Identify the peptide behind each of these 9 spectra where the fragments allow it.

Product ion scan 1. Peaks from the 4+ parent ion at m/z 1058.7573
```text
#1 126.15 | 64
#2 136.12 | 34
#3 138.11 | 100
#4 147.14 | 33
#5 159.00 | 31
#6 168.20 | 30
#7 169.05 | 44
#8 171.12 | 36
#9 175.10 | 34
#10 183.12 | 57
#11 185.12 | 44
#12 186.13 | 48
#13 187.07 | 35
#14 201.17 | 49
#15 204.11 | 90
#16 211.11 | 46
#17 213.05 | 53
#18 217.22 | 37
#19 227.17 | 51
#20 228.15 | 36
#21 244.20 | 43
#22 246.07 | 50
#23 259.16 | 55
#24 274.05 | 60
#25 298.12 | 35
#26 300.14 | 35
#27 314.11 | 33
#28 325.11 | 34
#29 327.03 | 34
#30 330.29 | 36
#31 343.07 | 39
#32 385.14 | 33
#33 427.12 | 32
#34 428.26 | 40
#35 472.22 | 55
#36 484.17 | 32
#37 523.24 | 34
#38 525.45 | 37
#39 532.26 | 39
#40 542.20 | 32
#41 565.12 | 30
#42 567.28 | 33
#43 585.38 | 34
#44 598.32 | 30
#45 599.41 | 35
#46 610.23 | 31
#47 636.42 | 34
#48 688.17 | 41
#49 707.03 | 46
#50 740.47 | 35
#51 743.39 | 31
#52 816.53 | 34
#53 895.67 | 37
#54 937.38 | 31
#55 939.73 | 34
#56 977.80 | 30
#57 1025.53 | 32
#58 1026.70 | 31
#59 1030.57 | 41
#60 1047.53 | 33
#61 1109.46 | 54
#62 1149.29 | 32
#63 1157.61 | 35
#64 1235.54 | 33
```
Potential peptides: no reliable match

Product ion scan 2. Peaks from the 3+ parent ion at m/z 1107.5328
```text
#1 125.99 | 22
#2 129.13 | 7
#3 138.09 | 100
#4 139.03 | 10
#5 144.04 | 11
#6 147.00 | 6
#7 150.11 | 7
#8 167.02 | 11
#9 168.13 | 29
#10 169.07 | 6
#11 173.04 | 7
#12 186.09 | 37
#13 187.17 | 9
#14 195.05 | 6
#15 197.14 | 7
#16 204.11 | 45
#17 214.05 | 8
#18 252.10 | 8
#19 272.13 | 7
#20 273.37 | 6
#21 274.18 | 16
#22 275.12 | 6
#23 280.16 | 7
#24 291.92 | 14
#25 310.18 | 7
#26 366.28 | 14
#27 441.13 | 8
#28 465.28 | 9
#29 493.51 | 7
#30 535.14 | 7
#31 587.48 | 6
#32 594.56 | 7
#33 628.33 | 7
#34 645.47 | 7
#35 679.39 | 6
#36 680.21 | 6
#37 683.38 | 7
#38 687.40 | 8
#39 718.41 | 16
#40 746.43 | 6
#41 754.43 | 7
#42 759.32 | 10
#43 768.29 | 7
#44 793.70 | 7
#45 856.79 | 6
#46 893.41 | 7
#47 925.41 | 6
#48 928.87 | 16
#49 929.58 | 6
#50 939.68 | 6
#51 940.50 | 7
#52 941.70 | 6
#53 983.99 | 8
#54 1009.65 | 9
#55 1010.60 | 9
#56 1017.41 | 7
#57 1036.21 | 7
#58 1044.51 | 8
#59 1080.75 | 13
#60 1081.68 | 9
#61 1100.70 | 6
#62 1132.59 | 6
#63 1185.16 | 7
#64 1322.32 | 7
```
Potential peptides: unassigned

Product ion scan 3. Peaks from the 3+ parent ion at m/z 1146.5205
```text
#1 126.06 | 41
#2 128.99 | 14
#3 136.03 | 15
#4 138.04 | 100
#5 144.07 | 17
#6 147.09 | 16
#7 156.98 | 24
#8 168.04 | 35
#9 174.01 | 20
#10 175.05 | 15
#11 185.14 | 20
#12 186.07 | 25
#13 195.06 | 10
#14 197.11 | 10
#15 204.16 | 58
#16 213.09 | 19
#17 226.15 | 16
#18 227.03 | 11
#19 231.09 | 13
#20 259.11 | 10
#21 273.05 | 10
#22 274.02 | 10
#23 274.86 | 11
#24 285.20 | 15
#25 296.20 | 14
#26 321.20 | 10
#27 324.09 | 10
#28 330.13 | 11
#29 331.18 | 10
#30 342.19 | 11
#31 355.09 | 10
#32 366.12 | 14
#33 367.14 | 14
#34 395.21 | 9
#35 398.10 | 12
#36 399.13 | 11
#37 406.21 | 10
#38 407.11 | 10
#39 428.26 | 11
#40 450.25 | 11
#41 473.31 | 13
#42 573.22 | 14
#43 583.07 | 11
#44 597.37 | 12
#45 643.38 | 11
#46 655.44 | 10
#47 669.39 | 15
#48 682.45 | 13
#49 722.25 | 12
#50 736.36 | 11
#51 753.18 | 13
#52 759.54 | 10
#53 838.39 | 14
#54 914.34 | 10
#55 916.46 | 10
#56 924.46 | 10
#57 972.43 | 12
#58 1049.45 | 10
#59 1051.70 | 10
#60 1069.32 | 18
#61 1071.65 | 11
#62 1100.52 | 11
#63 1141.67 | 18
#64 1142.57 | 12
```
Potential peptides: no peptide assigned

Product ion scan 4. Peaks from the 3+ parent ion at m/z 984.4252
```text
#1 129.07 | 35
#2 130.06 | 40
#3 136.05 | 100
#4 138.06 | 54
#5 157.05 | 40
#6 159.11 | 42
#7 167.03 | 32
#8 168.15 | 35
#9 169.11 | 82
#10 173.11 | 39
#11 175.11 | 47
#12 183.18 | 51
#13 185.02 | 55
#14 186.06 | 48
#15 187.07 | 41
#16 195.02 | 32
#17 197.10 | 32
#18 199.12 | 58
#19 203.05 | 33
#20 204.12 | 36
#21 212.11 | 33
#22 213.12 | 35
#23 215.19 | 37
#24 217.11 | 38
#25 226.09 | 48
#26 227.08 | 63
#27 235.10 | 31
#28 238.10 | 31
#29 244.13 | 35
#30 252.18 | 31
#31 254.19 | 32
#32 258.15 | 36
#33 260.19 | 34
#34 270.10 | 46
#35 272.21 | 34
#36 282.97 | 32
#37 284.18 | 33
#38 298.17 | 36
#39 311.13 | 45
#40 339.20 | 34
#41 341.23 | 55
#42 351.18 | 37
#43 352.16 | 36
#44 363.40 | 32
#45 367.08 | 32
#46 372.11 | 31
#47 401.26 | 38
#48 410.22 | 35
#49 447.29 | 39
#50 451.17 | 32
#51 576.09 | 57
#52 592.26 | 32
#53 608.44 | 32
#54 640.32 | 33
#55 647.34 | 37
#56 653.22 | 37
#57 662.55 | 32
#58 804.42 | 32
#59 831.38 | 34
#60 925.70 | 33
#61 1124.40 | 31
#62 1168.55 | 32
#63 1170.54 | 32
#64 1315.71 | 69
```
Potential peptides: no reliable match

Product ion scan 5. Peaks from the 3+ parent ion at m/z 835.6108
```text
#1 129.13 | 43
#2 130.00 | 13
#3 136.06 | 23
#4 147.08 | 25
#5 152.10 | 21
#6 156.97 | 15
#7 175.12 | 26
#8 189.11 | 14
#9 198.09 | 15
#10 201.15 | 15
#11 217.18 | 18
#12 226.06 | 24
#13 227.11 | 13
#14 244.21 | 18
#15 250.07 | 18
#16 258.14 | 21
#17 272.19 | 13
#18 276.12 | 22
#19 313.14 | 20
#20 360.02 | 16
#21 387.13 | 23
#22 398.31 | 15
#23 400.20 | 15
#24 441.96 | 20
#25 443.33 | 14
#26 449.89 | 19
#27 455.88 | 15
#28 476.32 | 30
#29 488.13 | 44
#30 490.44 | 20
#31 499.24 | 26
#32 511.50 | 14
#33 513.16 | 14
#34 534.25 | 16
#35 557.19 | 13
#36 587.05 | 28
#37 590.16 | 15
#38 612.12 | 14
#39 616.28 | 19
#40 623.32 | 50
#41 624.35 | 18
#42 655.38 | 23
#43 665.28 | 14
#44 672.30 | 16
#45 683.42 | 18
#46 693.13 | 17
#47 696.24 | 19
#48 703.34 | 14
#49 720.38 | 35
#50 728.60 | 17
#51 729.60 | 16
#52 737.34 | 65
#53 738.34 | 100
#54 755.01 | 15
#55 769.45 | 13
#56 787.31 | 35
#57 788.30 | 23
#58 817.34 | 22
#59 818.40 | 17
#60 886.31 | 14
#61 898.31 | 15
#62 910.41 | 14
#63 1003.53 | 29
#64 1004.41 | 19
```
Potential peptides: no reliable match

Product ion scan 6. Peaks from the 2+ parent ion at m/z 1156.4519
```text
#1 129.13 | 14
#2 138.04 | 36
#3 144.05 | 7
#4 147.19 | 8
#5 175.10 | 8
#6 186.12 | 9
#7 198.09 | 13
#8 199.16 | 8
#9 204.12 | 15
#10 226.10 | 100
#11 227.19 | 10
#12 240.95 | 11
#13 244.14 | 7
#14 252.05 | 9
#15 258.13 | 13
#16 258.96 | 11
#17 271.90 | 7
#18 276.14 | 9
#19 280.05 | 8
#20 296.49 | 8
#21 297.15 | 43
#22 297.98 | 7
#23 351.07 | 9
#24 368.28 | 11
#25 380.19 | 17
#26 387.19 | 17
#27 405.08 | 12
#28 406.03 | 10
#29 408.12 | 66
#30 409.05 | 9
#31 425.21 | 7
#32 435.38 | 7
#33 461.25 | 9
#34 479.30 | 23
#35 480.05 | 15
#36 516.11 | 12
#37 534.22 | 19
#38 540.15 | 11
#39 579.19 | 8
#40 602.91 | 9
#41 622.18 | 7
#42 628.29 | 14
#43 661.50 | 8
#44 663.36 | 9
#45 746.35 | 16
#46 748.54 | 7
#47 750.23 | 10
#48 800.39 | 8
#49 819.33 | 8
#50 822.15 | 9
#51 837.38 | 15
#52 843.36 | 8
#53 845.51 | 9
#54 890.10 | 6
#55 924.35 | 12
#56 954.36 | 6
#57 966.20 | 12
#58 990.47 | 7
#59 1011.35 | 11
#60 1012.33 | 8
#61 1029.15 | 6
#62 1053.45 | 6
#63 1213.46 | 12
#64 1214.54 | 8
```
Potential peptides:
- (-17.03)-QAPQAAGDSSSDSDSSSSEEEEK as its M+1 isotope 99%
Explained intensity: 41%
Bonds covered: 13 of 22
Protein match: Nucleolar and coiled-body phosphoprotein 1 (Nolc1, E9Q5C9)
Order not shown by the fragments: Q1-P3, A6-D12, S13-D14
Fragment ions:
- 129.13: y1-H2O+
- 147.19: y1+
- 252.05: a3+
- 258.13: y2-H2O+
- 276.14: y2+
- 280.05: b3+
- 380.19: a4+
- 387.19: y3-H2O+
- 405.08: y3+
- 408.12: b4+
- 409.05: b4+ iso1
- 461.25: b5-H2O+
- 479.30: b5+
- 516.11: y4-H2O+
- 534.22: y4+
- 579.19: a7+
- 663.36: y5+
- 750.23: y6+
- 819.33: y7-H2O+
- 837.38: y7+
- 924.35: y8+
- 1011.35: y9+
- 1012.33: y9+ iso1
- 1213.46: y11+
- 1214.54: y11+ iso1

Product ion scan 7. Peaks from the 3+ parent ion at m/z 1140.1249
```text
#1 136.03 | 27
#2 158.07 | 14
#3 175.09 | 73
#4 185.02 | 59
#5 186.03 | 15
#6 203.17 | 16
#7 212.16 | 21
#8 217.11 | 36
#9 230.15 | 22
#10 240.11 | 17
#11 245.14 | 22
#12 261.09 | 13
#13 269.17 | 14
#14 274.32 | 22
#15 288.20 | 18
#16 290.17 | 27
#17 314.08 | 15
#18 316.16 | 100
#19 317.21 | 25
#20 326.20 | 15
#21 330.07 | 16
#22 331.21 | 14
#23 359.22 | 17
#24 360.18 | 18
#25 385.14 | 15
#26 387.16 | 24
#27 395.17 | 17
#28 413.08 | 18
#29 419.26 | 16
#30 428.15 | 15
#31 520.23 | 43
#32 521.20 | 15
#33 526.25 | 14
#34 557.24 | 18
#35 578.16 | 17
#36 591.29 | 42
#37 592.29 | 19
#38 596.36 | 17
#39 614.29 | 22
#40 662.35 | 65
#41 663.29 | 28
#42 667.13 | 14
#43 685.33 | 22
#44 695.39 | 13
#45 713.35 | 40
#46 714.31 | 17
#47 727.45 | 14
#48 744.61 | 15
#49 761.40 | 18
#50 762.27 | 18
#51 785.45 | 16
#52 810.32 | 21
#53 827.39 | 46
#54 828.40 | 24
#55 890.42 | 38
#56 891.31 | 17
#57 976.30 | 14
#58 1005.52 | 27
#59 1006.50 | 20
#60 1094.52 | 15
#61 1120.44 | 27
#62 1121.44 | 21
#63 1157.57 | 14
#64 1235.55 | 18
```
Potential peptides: no reliable match

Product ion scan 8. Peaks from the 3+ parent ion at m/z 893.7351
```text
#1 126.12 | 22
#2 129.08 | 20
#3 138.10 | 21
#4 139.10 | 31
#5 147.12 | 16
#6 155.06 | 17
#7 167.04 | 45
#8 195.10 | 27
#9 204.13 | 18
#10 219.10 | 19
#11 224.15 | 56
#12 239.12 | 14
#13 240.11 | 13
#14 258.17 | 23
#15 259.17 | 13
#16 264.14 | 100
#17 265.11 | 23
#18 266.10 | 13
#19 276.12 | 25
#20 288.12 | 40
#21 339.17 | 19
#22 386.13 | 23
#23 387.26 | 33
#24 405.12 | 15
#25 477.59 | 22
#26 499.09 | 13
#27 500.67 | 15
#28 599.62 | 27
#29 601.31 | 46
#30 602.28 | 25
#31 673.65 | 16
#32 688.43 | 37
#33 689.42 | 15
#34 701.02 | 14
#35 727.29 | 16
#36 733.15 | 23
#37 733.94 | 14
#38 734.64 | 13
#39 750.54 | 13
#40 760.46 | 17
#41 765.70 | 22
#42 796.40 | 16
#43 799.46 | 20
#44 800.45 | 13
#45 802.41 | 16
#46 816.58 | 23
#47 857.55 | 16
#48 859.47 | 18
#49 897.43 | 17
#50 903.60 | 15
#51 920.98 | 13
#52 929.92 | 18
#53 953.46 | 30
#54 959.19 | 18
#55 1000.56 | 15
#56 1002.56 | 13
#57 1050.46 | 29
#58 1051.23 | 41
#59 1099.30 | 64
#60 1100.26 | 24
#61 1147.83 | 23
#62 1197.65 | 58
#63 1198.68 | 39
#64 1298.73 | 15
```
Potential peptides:
- M(+15.99)AS(+79.97)PPPSGPPSAAHTPFHQSPVEEK 99%
Explained intensity: 39%
Bonds covered: 13 of 24
Protein match: Microtubule-associated protein 1A (Map1a, Q9QYR6)
Order not shown by the fragments: M1-A2, P6-G8, P9-H14, P16-F17, H18-Q19, P21-V22
Fragment ions:
- 129.08: y1-H2O+
- 147.12: y1+
- 219.10: b2+
- 258.17: y2-H2O+
- 276.12: y2+
- 288.12: b3-H3PO4+
- 386.13: b3+
- 405.12: y3+
- 601.31: y5+
- 688.43: y6+
- 689.42: y6+ iso1
- 701.02: y20+++
- 765.70: y22+++
- 920.98: y17-H2O++
- 929.92: y17++
- 953.46: y8+
- 1050.46: y20++
- 1099.30: y21++
- 1147.83: y22++
- 1197.65: y10+
- 1198.68: y10+ iso1
- 1298.73: y11+

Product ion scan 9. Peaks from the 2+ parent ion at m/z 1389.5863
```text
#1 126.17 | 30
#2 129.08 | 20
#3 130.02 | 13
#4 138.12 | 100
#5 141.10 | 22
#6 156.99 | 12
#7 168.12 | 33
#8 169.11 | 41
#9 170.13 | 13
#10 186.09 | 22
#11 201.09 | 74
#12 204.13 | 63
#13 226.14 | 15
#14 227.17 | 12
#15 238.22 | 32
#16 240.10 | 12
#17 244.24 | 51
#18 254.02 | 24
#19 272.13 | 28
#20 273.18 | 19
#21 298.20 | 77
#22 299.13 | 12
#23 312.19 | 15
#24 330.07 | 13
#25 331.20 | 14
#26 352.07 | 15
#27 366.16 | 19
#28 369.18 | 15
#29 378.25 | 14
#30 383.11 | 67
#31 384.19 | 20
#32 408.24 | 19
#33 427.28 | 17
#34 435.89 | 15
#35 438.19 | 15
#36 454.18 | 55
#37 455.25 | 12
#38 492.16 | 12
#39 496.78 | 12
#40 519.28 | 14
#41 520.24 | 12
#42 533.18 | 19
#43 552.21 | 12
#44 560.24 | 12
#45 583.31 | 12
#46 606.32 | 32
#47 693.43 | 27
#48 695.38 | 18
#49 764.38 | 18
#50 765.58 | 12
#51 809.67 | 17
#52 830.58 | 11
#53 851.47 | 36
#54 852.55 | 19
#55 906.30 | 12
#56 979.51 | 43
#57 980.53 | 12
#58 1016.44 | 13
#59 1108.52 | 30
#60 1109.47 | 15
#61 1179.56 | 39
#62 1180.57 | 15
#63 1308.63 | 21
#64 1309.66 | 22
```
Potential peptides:
- (-18.01)-EAAEAEPAEPSS(+79.97)PAAEAEGASASSTSSPK 70%
- (-18.01)-EAAEAEPAEPS(+79.97)SPAAEAEGASASSTSSPK 30%
Protein match: Myristoylated alanine-rich C-kinase substrate (Marcks, P26645)
Fragment ions, taking the likeliest candidate:
- 129.08: y1-H2O+
- 226.14: a3+ or y2-H2O+
- 244.24: y2+
- 254.02: b3+
- 331.20: y3+
- 383.11: b4+
- 384.19: b4+ iso1
- 454.18: b5+
- 455.25: b5+ iso1
- 519.28: y5+
- 583.31: b6+
- 606.32: y6+
- 693.43: y7+
- 764.38: y8+
- 851.47: y9+
- 852.55: y9+ iso1
- 979.51: y11+
- 980.53: y11+ iso1
- 1108.52: y12+
- 1109.47: y12+ iso1
- 1179.56: y13+
- 1180.57: y13+ iso1
- 1308.63: y14+

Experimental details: The sample material stems from Mus musculus. Instrument used: Orbitrap Fusion Lumos. The fragment scans are low resolution (about ±0.5 m/z).